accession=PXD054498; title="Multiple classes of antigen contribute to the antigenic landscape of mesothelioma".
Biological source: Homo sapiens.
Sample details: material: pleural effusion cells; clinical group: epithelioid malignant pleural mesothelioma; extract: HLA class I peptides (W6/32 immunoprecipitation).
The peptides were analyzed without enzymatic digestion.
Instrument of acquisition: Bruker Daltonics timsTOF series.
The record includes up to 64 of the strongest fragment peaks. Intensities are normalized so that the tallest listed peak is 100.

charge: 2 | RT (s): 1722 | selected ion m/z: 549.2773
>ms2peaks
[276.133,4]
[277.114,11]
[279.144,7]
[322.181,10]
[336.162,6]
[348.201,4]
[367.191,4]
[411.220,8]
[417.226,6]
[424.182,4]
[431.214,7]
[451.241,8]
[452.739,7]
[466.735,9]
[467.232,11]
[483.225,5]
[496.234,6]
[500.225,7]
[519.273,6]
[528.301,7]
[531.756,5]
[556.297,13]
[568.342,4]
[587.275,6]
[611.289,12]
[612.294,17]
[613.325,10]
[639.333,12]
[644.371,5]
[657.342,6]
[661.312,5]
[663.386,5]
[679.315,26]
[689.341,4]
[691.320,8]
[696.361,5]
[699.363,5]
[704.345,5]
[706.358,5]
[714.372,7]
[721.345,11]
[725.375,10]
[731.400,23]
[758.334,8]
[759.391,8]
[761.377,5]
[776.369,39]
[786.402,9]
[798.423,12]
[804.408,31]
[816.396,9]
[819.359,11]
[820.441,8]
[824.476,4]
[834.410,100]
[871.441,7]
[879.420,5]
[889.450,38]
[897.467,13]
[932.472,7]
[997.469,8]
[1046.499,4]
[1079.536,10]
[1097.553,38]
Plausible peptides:
  AHLPHTFQF (99%)
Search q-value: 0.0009 | Source protein: Ataxin-1 (ATXN1, P54253) | Residues: 121-129 | Observed mass: 1096.540 Da
Identified fragments: 276.133 y2-H2O; 277.114 y2-NH3; 322.181 b3; 336.162 PHT internal; 348.201 HLP internal; 424.182 y3-NH3; 466.735 b8^2; 483.225 PHTF internal; 528.301 a5; 556.297 b5; 611.289 PHTFQ internal; 639.333 b6-H2O; 657.342 b6; 661.312 y5-H2O; 679.315 y5; 776.369 y6; 786.402 b7-H2O; 804.408 b7; 871.441 y7-H2O; 889.450 y7; 932.472 b8; 1097.553 precursor